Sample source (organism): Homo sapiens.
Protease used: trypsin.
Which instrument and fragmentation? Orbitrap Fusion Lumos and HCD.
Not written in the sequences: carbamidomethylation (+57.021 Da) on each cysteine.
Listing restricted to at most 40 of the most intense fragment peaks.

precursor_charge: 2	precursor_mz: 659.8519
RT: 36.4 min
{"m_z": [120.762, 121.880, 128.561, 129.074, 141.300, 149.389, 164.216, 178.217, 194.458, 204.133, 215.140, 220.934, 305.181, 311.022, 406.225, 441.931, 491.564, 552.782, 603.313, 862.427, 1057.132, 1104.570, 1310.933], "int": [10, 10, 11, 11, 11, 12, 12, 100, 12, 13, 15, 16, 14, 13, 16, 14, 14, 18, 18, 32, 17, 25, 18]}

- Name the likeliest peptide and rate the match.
  LTK(gg)DNNLTTGK, 0.99

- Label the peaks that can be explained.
  y8+ 862.43, y9+ 1104.57, y9++ 552.78, y10++ 603.31, y4+ 406.23, b2+ 215.14, y3+ 305.18, y2+ 204.13

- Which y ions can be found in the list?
  y2, y3, y4, y8, y9 and y10.

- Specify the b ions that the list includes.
  b2.

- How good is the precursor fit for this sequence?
  The theoretical value, m/z 659.8517, yields a relative error of +0.3 ppm.

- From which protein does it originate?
  CTP synthase 1 (CTPS1, P17812), residues 82 to 92.